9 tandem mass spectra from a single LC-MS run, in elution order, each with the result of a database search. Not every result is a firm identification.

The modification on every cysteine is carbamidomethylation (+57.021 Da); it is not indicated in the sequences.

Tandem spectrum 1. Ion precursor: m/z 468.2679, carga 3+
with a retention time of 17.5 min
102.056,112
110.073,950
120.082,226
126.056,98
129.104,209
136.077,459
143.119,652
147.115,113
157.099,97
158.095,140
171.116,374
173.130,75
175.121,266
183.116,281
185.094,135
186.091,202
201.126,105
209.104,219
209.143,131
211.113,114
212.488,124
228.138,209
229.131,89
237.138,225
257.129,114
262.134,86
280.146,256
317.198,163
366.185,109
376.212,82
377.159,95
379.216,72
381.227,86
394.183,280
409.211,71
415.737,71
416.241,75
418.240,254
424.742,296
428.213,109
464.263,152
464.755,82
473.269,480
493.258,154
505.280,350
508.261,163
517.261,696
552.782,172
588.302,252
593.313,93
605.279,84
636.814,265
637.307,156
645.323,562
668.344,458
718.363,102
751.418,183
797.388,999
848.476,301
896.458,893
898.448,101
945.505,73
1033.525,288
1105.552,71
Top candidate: AVVTSPPPTTAPHK (medium, 80%) or other (very low, 20%)
Measured neutral mass: 1401.782 Da
Peak labels: 147.115 [y1], 381.227 [y3], 751.418 [y7], 376.212 [y7^2], 848.476 [y8], 424.742 [y8^2], 945.505 [y9], 473.269 [y9^2], 171.116 [b2], 129.104 [y1-H2O], 415.737 [y8-H2O^2], 464.263 [y9-H2O^2], 464.755 [y9-NH3^2], 508.261 [y10-NH3^2], 143.119 [a2], 110.073 [imm(H)], 416.241 [y8-H2O^2+i]

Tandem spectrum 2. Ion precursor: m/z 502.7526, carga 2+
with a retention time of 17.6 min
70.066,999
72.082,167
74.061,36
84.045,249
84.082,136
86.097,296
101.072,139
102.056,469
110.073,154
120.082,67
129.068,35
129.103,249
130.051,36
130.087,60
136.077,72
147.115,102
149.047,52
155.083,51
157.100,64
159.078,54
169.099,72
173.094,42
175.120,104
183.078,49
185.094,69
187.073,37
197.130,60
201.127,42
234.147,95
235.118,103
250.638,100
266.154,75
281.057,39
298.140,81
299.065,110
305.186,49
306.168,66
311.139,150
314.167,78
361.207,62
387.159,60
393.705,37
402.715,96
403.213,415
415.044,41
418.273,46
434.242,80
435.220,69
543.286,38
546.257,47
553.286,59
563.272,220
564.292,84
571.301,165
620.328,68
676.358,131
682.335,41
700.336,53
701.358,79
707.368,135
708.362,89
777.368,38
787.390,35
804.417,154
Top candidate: AEPSSDLASK (fairly high, 90%)
Formula: C41H69N11O18 | Monoisotopic mass: 1003.4822 Da | Matched intensity: 49% | Backbone bonds with an ion: 7 of 9 | Protein's organism: Homo sapiens | Measured neutral mass: 1003.491 Da | Order not shown by the fragments: A1-E2, S5-D6
Peak labels: 147.115 [y1], 234.147 [y2], 305.186 [y3], 418.273 [y4], 620.328 [y6], 707.368 [y7], 804.417 [y8], 402.715 [y8^2], 298.140 [b3], 700.336 [b7], 129.103 [y1-H2O], 130.087 [y1-NH3], 787.390 [y8-NH3], 393.705 [y8-H2O^2], 183.078 [b2-H2O], 173.094 [a2], 387.159 [PSSD internal], 70.066 [imm(P)], 84.045 [imm(E-H2O)], 84.082 [imm(K-NH3)], 86.097 [imm(L/I)], 102.056 [imm(E)]

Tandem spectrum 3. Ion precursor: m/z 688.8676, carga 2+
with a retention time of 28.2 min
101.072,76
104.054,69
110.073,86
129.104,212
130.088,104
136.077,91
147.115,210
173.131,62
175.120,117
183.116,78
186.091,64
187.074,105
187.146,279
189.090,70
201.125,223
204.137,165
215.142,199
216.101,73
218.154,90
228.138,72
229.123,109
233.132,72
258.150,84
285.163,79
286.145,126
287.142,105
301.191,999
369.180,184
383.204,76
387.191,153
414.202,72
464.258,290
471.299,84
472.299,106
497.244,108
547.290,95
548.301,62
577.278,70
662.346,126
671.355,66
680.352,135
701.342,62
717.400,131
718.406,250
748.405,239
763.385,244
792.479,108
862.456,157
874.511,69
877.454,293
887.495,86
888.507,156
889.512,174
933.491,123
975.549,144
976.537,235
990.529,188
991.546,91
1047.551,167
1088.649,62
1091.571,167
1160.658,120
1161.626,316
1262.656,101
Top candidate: ADVTLEGQVYPGK (high, 99%)
Formula: C61H97N15O21 | Monoisotopic mass: 1375.6983 Da | Matched intensity: 42% | Backbone bonds with an ion: 9 of 12 | Protein's organism: Homo sapiens | Measured neutral mass: 1375.721 Da | Order not shown by the fragments: A1-D2, G7-V9
Peak labels: 147.115 [y1], 204.137 [y2], 301.191 [y3], 464.258 [y4], 748.405 [y7], 877.454 [y8], 990.529 [y9], 1091.571 [y10], 187.074 [b2], 286.145 [b3], 387.191 [b4], 129.104 [y1-H2O], 130.088 [y1-NH3], 369.180 [b4-H2O], 258.150 [a3], 680.352 [precursor-NH3^2], 414.202 [EGQV internal], 101.072 [imm(Q)], 136.077 [imm(Y)]

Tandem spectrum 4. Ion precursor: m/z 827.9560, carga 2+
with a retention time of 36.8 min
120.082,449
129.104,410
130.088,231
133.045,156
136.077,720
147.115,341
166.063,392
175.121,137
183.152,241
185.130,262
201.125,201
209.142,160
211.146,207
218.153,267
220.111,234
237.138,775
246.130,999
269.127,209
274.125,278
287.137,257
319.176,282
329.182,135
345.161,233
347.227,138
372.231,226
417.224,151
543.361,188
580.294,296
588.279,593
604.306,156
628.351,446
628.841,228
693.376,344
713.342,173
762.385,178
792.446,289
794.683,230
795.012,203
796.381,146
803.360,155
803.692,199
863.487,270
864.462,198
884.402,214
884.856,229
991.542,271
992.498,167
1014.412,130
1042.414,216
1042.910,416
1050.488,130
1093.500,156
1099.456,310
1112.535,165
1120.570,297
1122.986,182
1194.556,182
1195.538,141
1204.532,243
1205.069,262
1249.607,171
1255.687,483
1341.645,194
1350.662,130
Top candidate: AASGIPYHSEVPVSLK (medium, 70%) or other (very low, 30%)
Measured neutral mass: 1653.897 Da
Peak labels: 147.115 [y1], 347.227 [y3], 543.361 [y5], 1255.687 [y11], 628.351 [y11^2], 792.446 [y15^2], 287.137 [b4], 1112.535 [b11], 129.104 [y1-H2O], 130.088 [y1-NH3], 269.127 [b4-H2O], 136.077 [imm(Y)]

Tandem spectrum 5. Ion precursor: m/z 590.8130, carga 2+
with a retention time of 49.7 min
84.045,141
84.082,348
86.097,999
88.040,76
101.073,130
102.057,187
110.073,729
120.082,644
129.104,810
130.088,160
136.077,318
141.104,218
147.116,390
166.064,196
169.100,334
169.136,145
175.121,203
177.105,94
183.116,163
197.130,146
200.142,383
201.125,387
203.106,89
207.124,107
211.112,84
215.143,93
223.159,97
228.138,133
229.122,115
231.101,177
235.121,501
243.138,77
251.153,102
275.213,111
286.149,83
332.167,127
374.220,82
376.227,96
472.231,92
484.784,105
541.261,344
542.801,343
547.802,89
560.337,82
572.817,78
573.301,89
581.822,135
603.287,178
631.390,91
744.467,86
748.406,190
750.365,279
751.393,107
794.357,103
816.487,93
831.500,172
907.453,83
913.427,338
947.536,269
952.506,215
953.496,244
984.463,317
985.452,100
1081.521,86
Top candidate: EVGFGMAIAASK (medium, 70%) or other (very low, 30%)
Measured neutral mass: 1179.611 Da
Peak labels: 147.116 [y1], 376.227 [y4], 560.337 [y6], 748.406 [y8], 952.506 [y10], 229.122 [b2], 286.149 [b3], 129.104 [y1-H2O], 130.088 [y1-NH3], 211.112 [b2-H2O], 472.231 [b5-H2O], 102.057 [a1], 201.125 [a2], 84.045 [imm(E-H2O)], 84.082 [imm(K-NH3)], 86.097 [imm(L/I)], 120.082 [imm(F)]

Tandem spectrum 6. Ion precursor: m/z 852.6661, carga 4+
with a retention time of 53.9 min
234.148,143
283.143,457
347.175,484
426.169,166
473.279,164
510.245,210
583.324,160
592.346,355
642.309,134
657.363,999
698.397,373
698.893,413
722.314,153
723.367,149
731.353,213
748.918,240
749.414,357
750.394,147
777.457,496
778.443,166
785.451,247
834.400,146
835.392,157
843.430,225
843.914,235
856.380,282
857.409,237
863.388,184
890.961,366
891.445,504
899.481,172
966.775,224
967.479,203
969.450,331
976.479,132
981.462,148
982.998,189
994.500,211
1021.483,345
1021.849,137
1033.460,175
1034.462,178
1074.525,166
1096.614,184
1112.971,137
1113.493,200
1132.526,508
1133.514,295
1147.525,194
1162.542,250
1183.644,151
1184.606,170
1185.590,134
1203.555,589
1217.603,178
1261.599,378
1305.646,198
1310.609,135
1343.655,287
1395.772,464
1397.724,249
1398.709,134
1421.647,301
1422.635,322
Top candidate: AFQYVETHGEVCPANWTPDSPTIKPSPAASK, carrying a sodium ion in place of a proton (+21.982 Da) at an undetermined site (low, 40%) or other (low, 60%)
Measured neutral mass: 3406.635 Da
Peak labels: 234.148 [y2], 473.279 [y5], 657.363 [y7], 785.451 [y8], 592.346 [y12^2], 1395.772 [y14], 698.397 [y14^2], 748.918 [y15^2], 982.998 [y19^2], 347.175 [b3], 510.245 [b4], 976.479 [b8], 1033.460 [b9], 722.314 [b12^2], 863.388 [b15^2], 1112.971 [b19^2], 583.324 [y12-H2O^2], 283.143 [PAN internal], 698.893 [y14^2+i], 749.414 [y15^2+i], 1034.462 [b9+i]

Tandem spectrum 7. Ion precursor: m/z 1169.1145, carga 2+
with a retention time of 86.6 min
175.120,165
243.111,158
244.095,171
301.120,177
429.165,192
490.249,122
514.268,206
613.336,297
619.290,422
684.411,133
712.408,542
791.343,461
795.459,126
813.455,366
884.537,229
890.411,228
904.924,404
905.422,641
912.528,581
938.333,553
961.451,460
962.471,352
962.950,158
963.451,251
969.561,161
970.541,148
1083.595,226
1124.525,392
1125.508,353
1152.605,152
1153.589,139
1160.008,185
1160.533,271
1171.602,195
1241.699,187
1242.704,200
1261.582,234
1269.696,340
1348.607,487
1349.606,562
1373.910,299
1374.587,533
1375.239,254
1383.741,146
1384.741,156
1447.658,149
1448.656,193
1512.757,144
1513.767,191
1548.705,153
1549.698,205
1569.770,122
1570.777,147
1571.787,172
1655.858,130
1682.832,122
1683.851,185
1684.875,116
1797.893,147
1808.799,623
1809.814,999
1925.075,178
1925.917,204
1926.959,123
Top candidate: no peptide assigned
Measured neutral mass: 2336.214 Da

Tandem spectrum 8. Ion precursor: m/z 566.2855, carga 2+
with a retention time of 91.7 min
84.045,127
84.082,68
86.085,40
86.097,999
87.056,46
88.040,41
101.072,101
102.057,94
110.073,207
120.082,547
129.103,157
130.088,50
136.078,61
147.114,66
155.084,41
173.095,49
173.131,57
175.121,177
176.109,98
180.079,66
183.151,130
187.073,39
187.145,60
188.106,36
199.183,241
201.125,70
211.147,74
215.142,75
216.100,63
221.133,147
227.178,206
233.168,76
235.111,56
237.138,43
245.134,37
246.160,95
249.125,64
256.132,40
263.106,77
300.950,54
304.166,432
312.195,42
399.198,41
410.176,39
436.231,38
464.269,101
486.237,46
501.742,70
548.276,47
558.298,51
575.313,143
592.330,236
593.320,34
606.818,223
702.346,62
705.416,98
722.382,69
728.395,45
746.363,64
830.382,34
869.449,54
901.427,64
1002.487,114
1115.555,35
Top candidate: FDFFLTDAR (low, 55%) or other (low, 45%)
Measured neutral mass: 1130.556 Da
Peak labels: 175.121 [y1], 246.160 [y2], 575.313 [y5], 722.382 [y6], 869.449 [y7], 263.106 [b2], 410.176 [b3], 558.298 [y5-NH3], 235.111 [a2], 86.097 [imm(L/I)], 88.040 [imm(D)], 120.082 [imm(F)]

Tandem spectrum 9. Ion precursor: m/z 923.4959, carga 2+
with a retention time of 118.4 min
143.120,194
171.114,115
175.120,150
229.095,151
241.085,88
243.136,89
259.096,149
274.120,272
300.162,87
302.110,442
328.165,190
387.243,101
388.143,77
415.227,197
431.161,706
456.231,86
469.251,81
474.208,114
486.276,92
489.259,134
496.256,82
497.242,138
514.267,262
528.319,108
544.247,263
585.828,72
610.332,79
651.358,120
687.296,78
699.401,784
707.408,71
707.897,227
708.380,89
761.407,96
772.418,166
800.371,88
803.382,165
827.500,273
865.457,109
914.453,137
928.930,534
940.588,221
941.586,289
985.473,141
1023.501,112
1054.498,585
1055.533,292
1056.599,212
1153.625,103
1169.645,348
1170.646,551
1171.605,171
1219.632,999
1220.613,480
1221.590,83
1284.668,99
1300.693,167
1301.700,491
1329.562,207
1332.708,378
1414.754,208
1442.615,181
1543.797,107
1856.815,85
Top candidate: SVNNVLPVFDNLMQQK (low, 60%) or other (low, 40%)
Measured neutral mass: 1844.977 Da
Peak labels: 761.407 [y6], 1023.501 [y8], 1219.632 [y10], 1332.708 [y11], 514.267 [b5], 1414.754 [y12-NH3], 496.256 [b5-H2O], 497.242 [b5-NH3]

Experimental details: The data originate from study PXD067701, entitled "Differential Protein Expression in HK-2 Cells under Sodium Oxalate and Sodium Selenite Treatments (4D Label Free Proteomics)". The sample under study is from Homo sapiens. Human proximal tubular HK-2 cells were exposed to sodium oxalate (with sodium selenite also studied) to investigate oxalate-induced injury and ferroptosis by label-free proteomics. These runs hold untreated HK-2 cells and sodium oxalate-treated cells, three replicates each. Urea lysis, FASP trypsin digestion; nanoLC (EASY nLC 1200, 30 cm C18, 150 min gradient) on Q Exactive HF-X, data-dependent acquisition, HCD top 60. Recorded for this sample: strain: HK-2; material: cells. Proteolysis was carried out with trypsin. Fragmentation used: HCD.